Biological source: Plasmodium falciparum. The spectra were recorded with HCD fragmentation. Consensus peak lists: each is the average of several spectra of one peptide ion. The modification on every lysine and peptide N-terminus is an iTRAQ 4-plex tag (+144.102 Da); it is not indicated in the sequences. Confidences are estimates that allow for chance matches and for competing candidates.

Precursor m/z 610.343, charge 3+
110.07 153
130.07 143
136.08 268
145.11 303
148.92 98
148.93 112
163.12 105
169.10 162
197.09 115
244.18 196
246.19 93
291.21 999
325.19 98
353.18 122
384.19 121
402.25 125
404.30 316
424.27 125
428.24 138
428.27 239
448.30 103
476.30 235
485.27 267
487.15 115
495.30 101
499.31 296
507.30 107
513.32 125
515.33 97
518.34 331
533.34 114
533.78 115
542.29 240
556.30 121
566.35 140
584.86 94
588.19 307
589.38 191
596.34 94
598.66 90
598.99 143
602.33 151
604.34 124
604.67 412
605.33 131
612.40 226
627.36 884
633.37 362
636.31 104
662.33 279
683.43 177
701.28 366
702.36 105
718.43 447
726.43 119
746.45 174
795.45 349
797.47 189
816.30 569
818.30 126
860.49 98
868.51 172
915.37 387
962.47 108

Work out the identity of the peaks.
291.21 -> y1; 404.30 -> y2; 518.34 -> y3; 633.37 -> y4; 746.45 -> y5; 860.49 -> y6; 556.30 -> y8^2; 476.30 -> b3; 589.38 -> b4; 718.43 -> b5; 428.24 -> b6^2; 485.27 -> b7^2; 542.29 -> b8^2; 533.78 -> b8-NH3^2; 448.30 -> a3; 604.34 -> prec-H2O^3; 604.67 -> prec-NH3^3; 110.07 -> imm(H); 145.11 -> cleaved tag

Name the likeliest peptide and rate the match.
ALFLEHNNLDNLK (very high, 99%)

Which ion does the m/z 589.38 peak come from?
The peak at m/z 589.38 comes from b4, that is, the first 4 residues (ALFL), charge 1+.